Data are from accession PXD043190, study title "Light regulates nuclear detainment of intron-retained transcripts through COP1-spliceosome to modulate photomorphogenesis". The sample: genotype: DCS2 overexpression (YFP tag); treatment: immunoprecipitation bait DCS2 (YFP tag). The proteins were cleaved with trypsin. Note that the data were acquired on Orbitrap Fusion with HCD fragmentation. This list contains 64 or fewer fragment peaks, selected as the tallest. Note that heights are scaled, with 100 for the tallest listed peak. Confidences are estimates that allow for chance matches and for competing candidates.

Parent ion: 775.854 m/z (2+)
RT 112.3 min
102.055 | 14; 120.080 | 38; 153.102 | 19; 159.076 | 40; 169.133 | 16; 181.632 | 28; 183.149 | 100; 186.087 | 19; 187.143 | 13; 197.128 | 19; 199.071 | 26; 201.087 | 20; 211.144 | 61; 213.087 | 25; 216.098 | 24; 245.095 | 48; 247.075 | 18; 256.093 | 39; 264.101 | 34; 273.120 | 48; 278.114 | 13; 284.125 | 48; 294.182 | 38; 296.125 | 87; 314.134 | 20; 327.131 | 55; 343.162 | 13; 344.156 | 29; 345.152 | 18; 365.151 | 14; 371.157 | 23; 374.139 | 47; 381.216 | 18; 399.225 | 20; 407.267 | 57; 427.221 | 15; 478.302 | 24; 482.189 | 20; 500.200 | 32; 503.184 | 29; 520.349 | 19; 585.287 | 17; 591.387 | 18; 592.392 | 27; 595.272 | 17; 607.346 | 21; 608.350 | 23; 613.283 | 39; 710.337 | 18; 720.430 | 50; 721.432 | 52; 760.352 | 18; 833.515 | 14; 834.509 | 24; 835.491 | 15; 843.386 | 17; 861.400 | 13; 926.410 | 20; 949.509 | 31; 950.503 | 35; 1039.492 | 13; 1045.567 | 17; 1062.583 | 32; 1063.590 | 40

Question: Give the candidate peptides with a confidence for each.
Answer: ESPIPDASELFTNM
How sure: 99%
Close rivals: none

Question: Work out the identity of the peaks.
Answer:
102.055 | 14 a1; 120.080 | 38 imm F; 153.102 | 19 unknown; 159.076 | 40 unknown; 169.133 | 16 unknown; 181.632 | 28 unknown; 183.149 | 100 unknown; 186.087 | 19 unknown; 187.143 | 13 unknown; 197.128 | 19 unknown; 199.071 | 26 b2-H2O; 201.087 | 20 unknown; 211.144 | 61 unknown; 213.087 | 25 unknown; 216.098 | 24 unknown; 245.095 | 48 unknown; 247.075 | 18 y2-NH3; 256.093 | 39 unknown; 264.101 | 34 y2; 273.120 | 48 unknown; 278.114 | 13 unknown; 284.125 | 48 unknown; 294.182 | 38 unknown; 296.125 | 87 b3-H2O; 314.134 | 20 b3; 327.131 | 55 unknown; 343.162 | 13 unknown; 344.156 | 29 unknown; 345.152 | 18 unknown; 365.151 | 14 y3; 371.157 | 23 unknown; 374.139 | 47 unknown; 381.216 | 18 unknown; 399.225 | 20 a4; 407.267 | 57 unknown; 427.221 | 15 b4; 478.302 | 24 unknown; 482.189 | 20 unknown; 500.200 | 32 unknown; 503.184 | 29 unknown; 520.349 | 19 unknown; 585.287 | 17 unknown; 591.387 | 18 unknown; 592.392 | 27 unknown; 595.272 | 17 unknown; 607.346 | 21 unknown; 608.350 | 23 unknown; 613.283 | 39 unknown; 710.337 | 18 b7; 720.430 | 50 unknown; 721.432 | 52 unknown; 760.352 | 18 unknown; 833.515 | 14 unknown; 834.509 | 24 unknown; 835.491 | 15 unknown; 843.386 | 17 unknown; 861.400 | 13 unknown; 926.410 | 20 b9; 949.509 | 31 unknown; 950.503 | 35 unknown; 1039.492 | 13 b10; 1045.567 | 17 unknown; 1062.583 | 32 unknown; 1063.590 | 40 unknown

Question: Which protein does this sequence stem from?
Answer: Pyruvate dehydrogenase E1 component subunit alpha-2, mitochondrial (IAR4, Q8H1Y0), residues 358 to 371; it is shared, with other genes numbering 2.

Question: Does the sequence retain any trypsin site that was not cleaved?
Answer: Zero.

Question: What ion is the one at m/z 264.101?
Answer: What appears at m/z 264.101 is y2, namely the last 2 residues (NM), charge 1+.